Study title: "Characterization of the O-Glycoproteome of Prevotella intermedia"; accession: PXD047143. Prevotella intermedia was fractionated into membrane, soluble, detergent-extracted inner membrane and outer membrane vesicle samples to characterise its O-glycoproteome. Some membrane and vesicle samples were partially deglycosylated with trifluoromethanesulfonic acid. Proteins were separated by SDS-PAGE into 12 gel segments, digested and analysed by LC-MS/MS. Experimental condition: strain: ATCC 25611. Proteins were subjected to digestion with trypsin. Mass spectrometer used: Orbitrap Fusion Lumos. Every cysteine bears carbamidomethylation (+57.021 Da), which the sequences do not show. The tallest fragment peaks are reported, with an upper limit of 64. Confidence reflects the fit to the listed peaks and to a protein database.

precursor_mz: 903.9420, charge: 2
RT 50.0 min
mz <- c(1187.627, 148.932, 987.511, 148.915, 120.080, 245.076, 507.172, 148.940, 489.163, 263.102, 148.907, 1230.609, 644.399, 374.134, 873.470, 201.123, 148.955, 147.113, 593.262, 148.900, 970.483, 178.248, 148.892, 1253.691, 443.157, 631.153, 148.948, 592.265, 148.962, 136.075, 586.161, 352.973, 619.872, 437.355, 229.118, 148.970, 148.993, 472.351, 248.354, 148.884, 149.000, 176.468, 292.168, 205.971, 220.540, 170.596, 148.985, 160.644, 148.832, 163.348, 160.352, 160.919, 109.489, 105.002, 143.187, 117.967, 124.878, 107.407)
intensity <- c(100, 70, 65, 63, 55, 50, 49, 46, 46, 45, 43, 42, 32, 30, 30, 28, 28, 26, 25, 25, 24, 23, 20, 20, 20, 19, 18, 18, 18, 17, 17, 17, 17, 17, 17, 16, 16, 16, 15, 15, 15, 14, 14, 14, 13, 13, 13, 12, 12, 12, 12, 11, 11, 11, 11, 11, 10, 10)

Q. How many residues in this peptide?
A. 16 amino acid residues.

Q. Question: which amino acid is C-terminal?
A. Lysine, symbol K.

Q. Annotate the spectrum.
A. y1 +K at 147.113, y4 +LVI at 472.351, y6 +GD at 644.399, y8 +ND at 873.470, y9 +N at 987.511, y11 +SI at 1187.627, b2 +ED at 245.076, b4 +FD at 507.172, y9-NH3 at 970.483, b3-H2O at 374.134, b4-H2O at 489.163, immonium F at 120.080

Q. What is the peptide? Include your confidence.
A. EDFDISINNDGDLVIK
Chance of being right: 0.99